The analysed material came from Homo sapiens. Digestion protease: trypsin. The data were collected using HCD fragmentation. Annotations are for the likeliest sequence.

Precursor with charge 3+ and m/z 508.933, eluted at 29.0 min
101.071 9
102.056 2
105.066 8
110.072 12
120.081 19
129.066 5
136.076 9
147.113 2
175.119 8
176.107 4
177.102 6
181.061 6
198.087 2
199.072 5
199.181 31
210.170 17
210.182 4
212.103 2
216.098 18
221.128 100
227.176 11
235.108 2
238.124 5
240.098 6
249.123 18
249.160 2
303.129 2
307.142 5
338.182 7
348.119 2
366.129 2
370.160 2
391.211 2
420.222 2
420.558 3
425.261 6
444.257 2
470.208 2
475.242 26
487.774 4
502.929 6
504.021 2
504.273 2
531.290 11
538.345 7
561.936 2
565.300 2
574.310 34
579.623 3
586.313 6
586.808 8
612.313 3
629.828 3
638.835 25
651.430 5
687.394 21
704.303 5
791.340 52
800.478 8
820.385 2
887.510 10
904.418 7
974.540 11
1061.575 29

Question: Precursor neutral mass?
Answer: 1523.777 Da; that is (m/z − 1.00728) times 3.

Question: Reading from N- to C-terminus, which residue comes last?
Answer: It is arginine (R).

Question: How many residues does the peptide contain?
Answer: It contains 13 residues.

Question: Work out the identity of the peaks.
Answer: {"175.12": "y1 +R", "338.18": "y2 +Y", "475.24": "y3 +H", "238.12": "y3++", "574.31": "y4 +V", "687.39": "y5 +I", "800.48": "y6 +L", "887.51": "y7 +S", "444.26": "y7++", "974.54": "y8 +S", "487.77": "y8++", "1061.58": "y9 +S", "531.29": "y9++", "638.84": "y11++ +SQ", "249.12": "b2 +TF", "586.31": "y10-H2O++", "586.81": "y10-NH3++", "629.83": "y11-H2O++", "820.39": "b8-H2O", "221.13": "a2", "502.93": "prec-H2O+++", "198.09": "SQ-H2O internal", "199.18": "LI-CO internal", "216.10": "SQ internal", "227.18": "LI internal", "235.11": "FS internal", "303.13": "SQS internal", "101.07": "imm(Q)", "110.07": "imm(H)", "120.08": "imm(F)", "136.08": "imm(Y)"}

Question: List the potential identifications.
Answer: TFSQSSSLIVHYR, very high

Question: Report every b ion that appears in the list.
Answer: b2.

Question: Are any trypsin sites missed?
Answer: The peptide contains none.

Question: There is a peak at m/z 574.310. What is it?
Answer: The signal at m/z 574.310 is annotated y4: the last 4 residues (VHYR), charge 1+.